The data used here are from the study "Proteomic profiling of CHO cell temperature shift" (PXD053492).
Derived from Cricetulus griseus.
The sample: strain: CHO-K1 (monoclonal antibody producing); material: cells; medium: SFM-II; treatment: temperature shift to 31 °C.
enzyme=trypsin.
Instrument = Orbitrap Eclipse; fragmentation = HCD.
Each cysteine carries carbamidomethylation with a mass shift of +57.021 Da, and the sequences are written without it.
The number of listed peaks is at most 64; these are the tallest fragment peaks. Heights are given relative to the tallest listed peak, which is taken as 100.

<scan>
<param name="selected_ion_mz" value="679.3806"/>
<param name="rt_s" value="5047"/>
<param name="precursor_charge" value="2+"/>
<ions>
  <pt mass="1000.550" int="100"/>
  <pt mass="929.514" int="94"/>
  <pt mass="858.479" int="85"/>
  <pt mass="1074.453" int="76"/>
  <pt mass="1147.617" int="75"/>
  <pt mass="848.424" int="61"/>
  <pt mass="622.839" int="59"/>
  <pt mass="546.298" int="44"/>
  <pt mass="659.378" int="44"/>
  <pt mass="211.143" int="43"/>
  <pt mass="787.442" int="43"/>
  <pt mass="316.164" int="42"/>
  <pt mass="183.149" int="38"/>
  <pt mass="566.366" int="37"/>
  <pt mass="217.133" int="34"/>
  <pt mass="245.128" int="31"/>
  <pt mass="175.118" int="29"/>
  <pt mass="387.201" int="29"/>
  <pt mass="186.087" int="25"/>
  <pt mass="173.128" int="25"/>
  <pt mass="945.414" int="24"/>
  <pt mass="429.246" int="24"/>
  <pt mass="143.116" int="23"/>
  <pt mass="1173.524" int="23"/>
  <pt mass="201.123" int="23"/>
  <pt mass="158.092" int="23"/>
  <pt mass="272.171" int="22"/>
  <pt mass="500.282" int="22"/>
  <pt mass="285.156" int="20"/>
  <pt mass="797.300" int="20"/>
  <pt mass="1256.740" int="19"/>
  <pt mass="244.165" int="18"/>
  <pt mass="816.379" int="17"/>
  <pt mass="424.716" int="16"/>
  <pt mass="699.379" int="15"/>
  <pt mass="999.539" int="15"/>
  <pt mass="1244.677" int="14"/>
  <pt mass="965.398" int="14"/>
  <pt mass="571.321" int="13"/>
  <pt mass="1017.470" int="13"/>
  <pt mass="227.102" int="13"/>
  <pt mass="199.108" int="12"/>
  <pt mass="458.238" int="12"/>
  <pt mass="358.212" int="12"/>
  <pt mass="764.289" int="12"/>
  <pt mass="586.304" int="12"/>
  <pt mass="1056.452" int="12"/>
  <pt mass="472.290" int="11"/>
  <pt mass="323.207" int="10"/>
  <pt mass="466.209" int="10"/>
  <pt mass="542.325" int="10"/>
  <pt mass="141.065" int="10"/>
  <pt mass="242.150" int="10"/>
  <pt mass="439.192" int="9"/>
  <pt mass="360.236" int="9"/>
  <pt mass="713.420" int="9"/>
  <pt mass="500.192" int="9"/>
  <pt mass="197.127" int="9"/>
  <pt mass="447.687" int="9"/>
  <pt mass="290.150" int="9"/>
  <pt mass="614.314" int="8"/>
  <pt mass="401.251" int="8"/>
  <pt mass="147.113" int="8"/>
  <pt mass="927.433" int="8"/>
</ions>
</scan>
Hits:
1. LPFAAAQIGNSIR - 99%
Elemental formula: C61H100N18O17 | Monoisotopic mass: 1356.7514 Da | Precursor mass error: -3.5 ppm | Bonds covered: 9 of 12 | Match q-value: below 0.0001 | Source protein: Glycine--tRNA ligase (Gars1, A0A8C2MND6) | Position in protein: 315-327 | Organism: Cricetulus griseus | Observed mass: 1356.747 Da | Order not shown by the fragments: G9-I12
Ion assignments:
175.118,y1
546.298,y5
659.378,y6
787.442,y7
858.479,y8
929.514,y9
1000.550,y10
1147.617,y11
1244.677,y12
622.839,y12++
211.143,b2
358.212,b3
429.246,b4
500.282,b5
571.321,b6
699.379,b7
158.092,y1-NH3
183.149,a2
401.251,a4
472.290,a5
173.128,internal SI-CO
201.123,internal SI
217.133,internal PF-CO
242.150,internal QI
245.128,internal PF
285.156,internal IGN
290.150,internal FAA
316.164,internal PFA
387.201,internal PFAA
458.238,internal PFAAA